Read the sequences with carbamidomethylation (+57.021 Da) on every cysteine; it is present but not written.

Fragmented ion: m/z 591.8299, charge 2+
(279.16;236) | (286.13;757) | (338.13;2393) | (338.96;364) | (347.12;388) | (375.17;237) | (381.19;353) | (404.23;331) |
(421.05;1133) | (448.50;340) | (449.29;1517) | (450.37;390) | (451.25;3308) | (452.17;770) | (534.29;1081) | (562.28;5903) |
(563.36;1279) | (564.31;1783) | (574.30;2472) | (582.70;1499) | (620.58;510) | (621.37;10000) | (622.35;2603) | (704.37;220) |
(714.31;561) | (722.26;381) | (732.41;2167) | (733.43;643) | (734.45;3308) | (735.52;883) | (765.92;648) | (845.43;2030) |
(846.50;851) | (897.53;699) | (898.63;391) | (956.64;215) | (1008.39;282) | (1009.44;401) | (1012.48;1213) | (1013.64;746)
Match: HLSLR[+14.0157]LCNR, 0.85
Modifications: methylation on R5
Formula: C49H87N19O13S
Precursor mass error: +0.1 ppm
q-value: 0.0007
Protein: Cardiac-enriched FHL2-interacting protein (CEFIP, Q711Q0)
Protein positions: 644-652
Stretches of unproven order: H1-S3, C7-N8
Matched peaks:
(279.16;236) <?> | (286.13;757) <?> | (338.13;2393) <b3> | (338.96;364) <?> | (347.12;388) <?> | (375.17;237) <?> | (381.19;353) <?> | (404.23;331) <?> |
(421.05;1133) <?> | (448.50;340) <?> | (449.29;1517) <y3> | (450.37;390) <y3 M+1> | (451.25;3308) <b4> | (452.17;770) <b4 M+1> | (534.29;1081) <?> | (562.28;5903) <y4> |
(563.36;1279) <y4 M+1> | (564.31;1783) <?> | (574.30;2472) <?> | (582.70;1499) <p-H2O^2> | (620.58;510) <?> | (621.37;10000) <b5> | (622.35;2603) <b5 M+1> | (704.37;220) <?> |
(714.31;561) <?> | (722.26;381) <?> | (732.41;2167) <y5> | (733.43;643) <y5 M+1> | (734.45;3308) <b6> | (735.52;883) <b6 M+1> | (765.92;648) <?> | (845.43;2030) <y6> |
(846.50;851) <y6 M+1> | (897.53;699) <?> | (898.63;391) <?> | (956.64;215) <?> | (1008.39;282) <b8> | (1009.44;401) <?> | (1012.48;1213) <?> | (1013.64;746) <?>

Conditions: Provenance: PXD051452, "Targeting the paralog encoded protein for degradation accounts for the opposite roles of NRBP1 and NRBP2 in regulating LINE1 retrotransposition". Sample species: Homo sapiens. Sample conditions: strain: MCF-7; material: cells; extract: immunoprecipitate, in-gel trypsin digest. For digestion, trypsin was used. Low-resolution MS/MS; allow 0.5 m/z on fragment masses.